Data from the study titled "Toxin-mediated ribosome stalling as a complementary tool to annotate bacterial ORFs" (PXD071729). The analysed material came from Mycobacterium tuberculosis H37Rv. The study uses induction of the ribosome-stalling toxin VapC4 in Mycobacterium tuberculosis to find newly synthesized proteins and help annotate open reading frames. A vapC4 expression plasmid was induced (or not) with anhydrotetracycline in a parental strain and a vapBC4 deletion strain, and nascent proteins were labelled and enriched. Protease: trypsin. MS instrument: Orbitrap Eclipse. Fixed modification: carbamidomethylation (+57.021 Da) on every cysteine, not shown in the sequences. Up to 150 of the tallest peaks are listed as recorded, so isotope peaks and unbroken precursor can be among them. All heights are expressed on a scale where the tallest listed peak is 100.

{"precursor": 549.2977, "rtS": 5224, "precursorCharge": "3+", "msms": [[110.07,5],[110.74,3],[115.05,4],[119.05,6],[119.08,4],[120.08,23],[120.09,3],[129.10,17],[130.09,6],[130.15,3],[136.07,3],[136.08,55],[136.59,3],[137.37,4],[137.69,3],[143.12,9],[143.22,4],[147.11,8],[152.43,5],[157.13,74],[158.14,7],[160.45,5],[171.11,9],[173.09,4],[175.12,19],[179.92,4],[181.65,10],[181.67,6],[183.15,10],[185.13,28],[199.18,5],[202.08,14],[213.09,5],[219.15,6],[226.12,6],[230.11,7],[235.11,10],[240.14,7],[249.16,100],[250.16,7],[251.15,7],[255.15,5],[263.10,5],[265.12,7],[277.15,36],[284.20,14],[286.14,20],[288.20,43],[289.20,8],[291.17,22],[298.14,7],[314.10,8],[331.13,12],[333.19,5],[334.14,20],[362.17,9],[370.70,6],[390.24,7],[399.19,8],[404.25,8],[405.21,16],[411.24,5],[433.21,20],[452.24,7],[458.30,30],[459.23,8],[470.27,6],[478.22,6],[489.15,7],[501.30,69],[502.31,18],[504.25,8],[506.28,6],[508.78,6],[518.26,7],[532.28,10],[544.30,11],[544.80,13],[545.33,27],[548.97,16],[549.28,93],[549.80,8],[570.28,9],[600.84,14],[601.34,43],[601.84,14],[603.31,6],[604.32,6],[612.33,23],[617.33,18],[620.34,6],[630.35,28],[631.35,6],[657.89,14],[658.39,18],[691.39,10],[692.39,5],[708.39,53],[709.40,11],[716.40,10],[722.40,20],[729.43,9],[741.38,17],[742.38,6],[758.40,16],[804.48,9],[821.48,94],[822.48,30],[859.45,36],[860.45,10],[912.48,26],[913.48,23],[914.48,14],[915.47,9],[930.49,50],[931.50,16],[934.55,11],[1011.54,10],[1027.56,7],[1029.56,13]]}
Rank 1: AIVADFVATQEPIGSK
Certainty: near certain, 99%
Mods: none
Chemical formula: C74H120N18O24
Monoisotopic mass: 1644.8723 Da
Intensity explained: 38%
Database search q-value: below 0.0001
From protein: Heat-inducible transcription repressor HrcA (hrcA, P9WMK3)
Species: Mycobacterium tuberculosis
Observed mass: 1644.871 Da
Matched peaks: 147.11 = y1, 291.17 = y3, 404.25 = y4, 501.30 = y5, 251.15 = y5²⁺, 630.35 = y6, 758.40 = y7, 859.45 = y8, 930.49 = y9, 1029.56 = y10, 185.13 = b2, 284.20 = b3, 470.27 = b5, 617.33 = b6, 716.40 = b7, 129.10 = y1-H2O, 130.09 = y1-NH3, 612.33 = y6-H2O, 741.38 = y7-NH3, 370.70 = y7-H2O²⁺, 912.48 = y9-H2O, 1011.54 = y10-H2O, 506.28 = y10-H2O²⁺, 452.24 = b5-H2O, 157.13 = a2, 286.14 = int. VAD, 334.14 = int. ADF, 362.17 = int. DFV, 433.21 = int. VADF, 120.08 = imm F, 158.14 = a2 13C, 502.31 = y5 13C, 631.35 = y6 13C, 742.38 = y7-NH3 13C, 860.45 = y8 13C, 913.48 = y9-H2O 13C, 914.48 = y9-H2O 13C2, 931.50 = y9 13C
Likely co-fragmented peptide: YLLYSPLTK (2+), giving 277.15 = b2, 390.24 = b3, 458.30 = y4, 545.33 = y5, 708.39 = y6, 821.48 = y7